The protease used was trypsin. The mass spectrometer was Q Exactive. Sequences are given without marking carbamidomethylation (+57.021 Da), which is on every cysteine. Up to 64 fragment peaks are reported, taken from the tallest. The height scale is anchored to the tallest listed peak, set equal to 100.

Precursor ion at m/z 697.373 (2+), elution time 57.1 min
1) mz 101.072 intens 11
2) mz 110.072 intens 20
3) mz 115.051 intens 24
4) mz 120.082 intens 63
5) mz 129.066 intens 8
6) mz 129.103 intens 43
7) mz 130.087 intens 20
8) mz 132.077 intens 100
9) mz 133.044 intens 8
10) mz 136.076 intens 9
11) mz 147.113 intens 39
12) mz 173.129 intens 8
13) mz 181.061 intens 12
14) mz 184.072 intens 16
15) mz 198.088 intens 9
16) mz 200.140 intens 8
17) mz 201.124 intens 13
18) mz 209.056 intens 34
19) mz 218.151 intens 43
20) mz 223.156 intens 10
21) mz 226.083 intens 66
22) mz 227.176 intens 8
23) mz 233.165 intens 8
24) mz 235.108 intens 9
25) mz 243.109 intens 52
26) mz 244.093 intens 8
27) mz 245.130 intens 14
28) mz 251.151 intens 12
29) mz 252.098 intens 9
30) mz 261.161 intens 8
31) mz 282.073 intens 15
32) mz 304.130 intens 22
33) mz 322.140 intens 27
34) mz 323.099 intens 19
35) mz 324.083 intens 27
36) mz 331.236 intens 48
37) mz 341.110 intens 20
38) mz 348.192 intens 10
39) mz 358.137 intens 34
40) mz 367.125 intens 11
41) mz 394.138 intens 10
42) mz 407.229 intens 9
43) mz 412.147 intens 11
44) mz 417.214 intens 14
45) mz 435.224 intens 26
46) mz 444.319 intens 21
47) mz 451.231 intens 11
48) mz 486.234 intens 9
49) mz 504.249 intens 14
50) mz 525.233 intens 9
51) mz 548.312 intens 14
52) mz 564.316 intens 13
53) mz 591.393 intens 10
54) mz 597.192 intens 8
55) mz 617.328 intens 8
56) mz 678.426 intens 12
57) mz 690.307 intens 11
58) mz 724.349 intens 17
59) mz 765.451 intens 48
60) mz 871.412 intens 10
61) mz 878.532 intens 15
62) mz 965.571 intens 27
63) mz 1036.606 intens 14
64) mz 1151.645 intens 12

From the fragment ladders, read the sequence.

A neutral mass of 1392.731 Da follows from the precursor at m/z 697.373 with charge 2+.

Reading from the C-terminal end, the y series starts at water plus a proton (19.018):
y1 147.113: +128.095 = K
y2 218.151: +71.038 = A
y3 331.236: +113.085 = L/I
y4 444.319: +113.083 = L/I
y5 591.393: +147.074 = F
y6 678.426: +87.033 = S
y7 765.451: +87.025 = S
y8 878.532: +113.081 = L/I
y9 965.571: +87.039 = S
y10 1036.606: +71.035 = A
y11 1151.645: +115.039 = D
Between the last y ion and the whole peptide (MH+): 242.09 = a gap consistent with N + Q

The b ladder begins at 1.007 (a proton) and is read from the N-terminus:
b2 243.109: +242.102 = a gap consistent with N + Q
b3 358.137: +115.028 = D

The steps fix <gap 242.102>DASLSSFLLAK, where a mass stands for residues that they leave open. Leu and Ile weigh the same, so both are written L.

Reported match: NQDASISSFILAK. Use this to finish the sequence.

- NQ: calculated 242.102, observed 242.102
Total: 1392.725 Da calculated, 1392.731 Da from the precursor.

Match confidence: very strong
Peaks accounted for:
  147.113 y1
  218.151 y2
  331.236 y3
  444.319 y4
  591.393 y5
  678.426 y6
  765.451 y7
  878.532 y8
  965.571 y9
  1036.606 y10
  1151.645 y11
  243.109 b2
  358.137 b3
  129.103 y1-H2O
  130.087 y1-NH3
  200.140 y2-H2O
  201.124 y2-NH3
  226.083 b2-NH3
  341.110 b3-NH3
  412.147 b4-NH3
  227.176 internal IL
  233.165 internal FI-CO
  235.108 internal SF
  244.093 internal QD
  261.161 internal FI
  304.130 internal SSF-H2O
  322.140 internal SSF
  348.192 internal SFI
  435.224 internal ISSF
  101.072 imm(Q)
  120.082 imm(F)
Another precursor seems to contribute: HLAEICFLEQPFVKDDK [z=3] - b2 251.151, b4 451.231, b5 564.316, b6 724.349, b7 871.412